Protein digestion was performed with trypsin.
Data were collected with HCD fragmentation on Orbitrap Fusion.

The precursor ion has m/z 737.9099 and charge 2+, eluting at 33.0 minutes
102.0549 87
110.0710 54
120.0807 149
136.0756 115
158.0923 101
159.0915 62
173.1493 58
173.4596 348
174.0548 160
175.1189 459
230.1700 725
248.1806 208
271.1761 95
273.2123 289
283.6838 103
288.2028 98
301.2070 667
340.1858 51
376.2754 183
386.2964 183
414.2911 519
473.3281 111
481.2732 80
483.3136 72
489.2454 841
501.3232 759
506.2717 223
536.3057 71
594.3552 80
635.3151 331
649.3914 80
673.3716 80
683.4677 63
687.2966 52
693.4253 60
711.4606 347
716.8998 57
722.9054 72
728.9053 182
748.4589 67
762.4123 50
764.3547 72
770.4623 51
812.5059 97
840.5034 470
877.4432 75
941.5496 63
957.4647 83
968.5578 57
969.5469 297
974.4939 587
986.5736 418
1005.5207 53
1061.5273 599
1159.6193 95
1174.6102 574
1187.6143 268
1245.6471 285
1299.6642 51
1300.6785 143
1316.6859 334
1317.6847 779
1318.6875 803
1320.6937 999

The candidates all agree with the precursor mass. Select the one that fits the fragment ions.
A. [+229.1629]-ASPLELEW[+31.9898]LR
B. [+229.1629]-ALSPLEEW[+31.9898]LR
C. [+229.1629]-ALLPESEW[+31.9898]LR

Answer: B
Looking at matched b and y ions, we get 11 for A, 16 for B and 12 for C.

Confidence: highly likely
Ions assigned:
102.05,immonium E
158.09,y1-NH3
159.09,immonium W
175.12,y1
230.17,tag ion
271.18,y2-NH3
273.21,a1
288.20,y2
301.21,b1
340.19,internal PLE
386.30,a2
414.29,b2
473.33,a3
483.31,b3-H2O
489.25,y3-NH3
501.32,b3
506.27,y3
635.32,y4
683.47,a5
687.30,internal PLEEW[+31.9898]
711.46,b5
728.91,precursor-H2O++
764.35,y5
812.51,a6
840.50,b6
877.44,y6
941.55,a7
957.46,y7-NH3
969.55,b7
974.49,y7
1061.53,y8
1159.62,a8
1174.61,y9
1187.61,b8